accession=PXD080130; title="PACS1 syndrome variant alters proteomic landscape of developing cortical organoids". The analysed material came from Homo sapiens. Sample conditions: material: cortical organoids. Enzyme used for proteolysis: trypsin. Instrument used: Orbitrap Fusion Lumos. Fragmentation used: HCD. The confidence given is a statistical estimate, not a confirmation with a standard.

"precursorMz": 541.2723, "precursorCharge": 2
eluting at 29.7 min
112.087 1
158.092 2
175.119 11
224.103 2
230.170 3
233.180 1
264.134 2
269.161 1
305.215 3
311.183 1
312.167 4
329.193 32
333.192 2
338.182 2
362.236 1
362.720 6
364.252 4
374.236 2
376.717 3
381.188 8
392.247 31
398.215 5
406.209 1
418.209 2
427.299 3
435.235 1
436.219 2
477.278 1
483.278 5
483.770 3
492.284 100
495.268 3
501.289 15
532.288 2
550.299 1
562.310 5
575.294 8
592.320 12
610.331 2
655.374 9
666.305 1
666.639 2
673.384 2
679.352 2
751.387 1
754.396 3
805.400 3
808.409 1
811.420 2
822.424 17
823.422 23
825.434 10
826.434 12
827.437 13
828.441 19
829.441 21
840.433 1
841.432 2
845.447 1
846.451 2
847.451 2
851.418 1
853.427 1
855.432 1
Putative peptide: (+304.21)-SPPS(+79.97)PGR - very high
Mods: a TMTpro tag on the N-terminus and phosphorylation on S4
Monoisotopic mass: 1080.5290 Da
Matched intensity: 49%
Assigned peaks: {"112.087": "imm(R-NH3)", "158.092": "y1-NH3", "175.119": "y1", "305.215": "intact tag", "311.183": "y3-H2O", "312.167": "y3-NH3", "329.193": "y3", "364.252": "a1", "392.247": "b1", "398.215": "y4-H3PO4", "492.284": "precursor-H3PO4^2", "495.268": "y5-H3PO4", "592.320": "y6-H3PO4", "655.374": "b4-H3PO4"}